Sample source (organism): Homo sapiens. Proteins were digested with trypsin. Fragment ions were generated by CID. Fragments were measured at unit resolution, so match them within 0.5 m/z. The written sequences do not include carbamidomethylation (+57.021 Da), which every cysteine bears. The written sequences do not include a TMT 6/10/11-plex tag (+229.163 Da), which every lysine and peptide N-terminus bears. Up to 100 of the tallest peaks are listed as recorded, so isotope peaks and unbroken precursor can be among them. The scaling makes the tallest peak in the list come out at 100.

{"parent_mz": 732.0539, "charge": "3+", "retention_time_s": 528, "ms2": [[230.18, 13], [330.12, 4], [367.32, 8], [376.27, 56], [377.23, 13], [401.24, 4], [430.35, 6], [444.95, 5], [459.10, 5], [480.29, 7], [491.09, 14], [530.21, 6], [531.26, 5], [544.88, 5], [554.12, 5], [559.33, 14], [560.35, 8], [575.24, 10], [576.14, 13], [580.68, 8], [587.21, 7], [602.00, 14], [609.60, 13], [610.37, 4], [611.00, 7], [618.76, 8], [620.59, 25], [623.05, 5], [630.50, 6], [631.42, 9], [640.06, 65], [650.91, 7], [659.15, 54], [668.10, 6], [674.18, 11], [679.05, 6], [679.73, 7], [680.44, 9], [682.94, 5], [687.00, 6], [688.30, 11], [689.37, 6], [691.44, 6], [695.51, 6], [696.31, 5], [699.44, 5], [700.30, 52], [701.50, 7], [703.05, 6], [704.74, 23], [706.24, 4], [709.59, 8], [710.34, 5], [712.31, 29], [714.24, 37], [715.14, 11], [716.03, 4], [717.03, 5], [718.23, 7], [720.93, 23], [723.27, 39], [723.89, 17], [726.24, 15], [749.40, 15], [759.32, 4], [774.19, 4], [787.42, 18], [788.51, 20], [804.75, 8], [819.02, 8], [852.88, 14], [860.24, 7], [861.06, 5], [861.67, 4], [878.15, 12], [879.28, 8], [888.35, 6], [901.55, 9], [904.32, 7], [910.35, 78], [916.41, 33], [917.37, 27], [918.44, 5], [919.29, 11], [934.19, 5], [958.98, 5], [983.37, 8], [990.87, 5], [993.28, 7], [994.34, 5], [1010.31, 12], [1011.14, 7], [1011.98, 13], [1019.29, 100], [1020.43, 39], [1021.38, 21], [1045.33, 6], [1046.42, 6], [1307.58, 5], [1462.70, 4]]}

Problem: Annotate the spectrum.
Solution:
910.35: b11^2
640.06: y8^2
376.27: y1
659.15: b7^2
723.27: b8^2
714.24: b8-18^2
916.41: b4
704.74: y9^2
787.42: b3
726.24: p-18^3
749.40: y4
852.88: b10^2
491.09: y2
559.33: a1
377.23: y1 13C
878.15: y5
575.24: y7^2
879.28: y5 13C
993.28: y6
630.50: a2
994.34: y6 13C

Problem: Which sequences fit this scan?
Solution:
1. KAEEERDEEEDK [secure, 99%]

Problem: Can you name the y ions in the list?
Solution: y1, y2, y4, y5, y6, y7, y8 and y9.

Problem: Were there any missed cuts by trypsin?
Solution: Missed sites: 2, after K1 and R6.